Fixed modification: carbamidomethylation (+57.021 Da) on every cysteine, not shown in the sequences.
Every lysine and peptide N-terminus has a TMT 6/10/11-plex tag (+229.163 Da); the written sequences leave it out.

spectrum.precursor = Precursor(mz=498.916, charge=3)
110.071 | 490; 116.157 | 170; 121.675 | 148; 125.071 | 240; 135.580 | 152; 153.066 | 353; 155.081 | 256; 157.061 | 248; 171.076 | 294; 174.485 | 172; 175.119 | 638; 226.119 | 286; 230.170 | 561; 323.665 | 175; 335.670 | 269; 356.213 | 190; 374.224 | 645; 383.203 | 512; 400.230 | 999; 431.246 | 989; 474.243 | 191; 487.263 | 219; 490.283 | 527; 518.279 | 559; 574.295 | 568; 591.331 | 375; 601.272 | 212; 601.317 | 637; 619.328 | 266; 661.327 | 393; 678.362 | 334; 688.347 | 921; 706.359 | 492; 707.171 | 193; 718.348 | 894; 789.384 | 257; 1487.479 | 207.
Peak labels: internal PG (155.081) | y1 (175.119) | internal PGA (226.119) | whole tag (230.170) | b2-H2O (356.213) | b2 (374.224) | y4-NH3 (383.203) | y4 (400.230) | b3 (431.246) | y5 (487.263) | a4 (490.283) | b4 (518.279) | y6 (574.295) | a5 (591.331) | b5-H2O (601.317) | b5 (619.328) | y7 (661.327) | a6 (678.362) | b6-H2O (688.347) | b6 (706.359) | y8 (718.348) | y9 (789.384)
Proposed peptide: GSGSTSAGSSSPGAR (99%)
Modifications: only the fixed ones | Monoisotopic mass: 1493.7273 Da | Cleavages seen: 11 of 14 | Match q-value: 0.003 | Protein match: Aspartyl/asparaginyl beta-hydroxylase (ASPH, Q12797) | Protein positions: 19-33 | Measured neutral mass: 1493.726 Da

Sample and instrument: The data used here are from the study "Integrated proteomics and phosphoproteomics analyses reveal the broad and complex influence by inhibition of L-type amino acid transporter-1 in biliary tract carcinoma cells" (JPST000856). Species of origin: Homo sapiens. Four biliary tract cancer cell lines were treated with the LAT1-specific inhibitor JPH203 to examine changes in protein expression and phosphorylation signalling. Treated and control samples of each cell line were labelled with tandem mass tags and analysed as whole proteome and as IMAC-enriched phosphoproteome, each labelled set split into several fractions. Experimental condition: strain: KKU-100; material: biliary tract cancer cells; extract: whole proteome. Proteins were proteolysed with trypsin. Analysis was carried out on Q Exactive.